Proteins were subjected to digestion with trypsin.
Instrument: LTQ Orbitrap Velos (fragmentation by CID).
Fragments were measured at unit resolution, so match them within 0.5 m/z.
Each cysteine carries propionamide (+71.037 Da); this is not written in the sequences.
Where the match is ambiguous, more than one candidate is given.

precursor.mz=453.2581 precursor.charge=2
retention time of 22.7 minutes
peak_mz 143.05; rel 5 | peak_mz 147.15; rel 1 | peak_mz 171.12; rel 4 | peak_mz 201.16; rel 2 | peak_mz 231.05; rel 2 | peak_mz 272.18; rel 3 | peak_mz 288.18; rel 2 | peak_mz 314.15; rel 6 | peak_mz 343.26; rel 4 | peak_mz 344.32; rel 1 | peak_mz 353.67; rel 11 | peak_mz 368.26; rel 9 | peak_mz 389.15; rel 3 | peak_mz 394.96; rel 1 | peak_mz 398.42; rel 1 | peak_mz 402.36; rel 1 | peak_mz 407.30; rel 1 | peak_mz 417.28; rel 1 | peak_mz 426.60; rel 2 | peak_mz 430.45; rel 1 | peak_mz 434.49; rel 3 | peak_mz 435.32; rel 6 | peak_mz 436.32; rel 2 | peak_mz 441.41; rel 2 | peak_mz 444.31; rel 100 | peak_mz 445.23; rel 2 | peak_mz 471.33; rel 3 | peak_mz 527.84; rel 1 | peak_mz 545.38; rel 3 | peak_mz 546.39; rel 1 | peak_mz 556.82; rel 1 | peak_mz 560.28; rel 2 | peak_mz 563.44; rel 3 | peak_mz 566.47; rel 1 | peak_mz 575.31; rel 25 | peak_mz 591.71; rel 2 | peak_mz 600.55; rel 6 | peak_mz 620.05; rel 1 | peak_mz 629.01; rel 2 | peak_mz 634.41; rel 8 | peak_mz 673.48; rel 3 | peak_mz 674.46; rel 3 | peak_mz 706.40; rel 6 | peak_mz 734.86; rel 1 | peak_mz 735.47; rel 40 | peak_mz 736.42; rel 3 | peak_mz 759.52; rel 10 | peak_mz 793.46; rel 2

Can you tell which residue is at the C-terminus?
Lysine, K.

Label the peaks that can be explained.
{"y3": 343.26, "y4": 471.33, "y5": 634.41, "y6": 735.47, "y6(2+)": 368.26, "b2": 171.12, "b3": 272.18, "b4": 435.32, "b5": 563.44, "b7": 759.52, "b5-H2O": 545.38, "a2": 143.05, "precursor-H2O(2+)": 444.31, "b4 isotope": 436.32, "y6 isotope": 736.42}

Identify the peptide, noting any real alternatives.
GITYQPVK
Probability: 0.99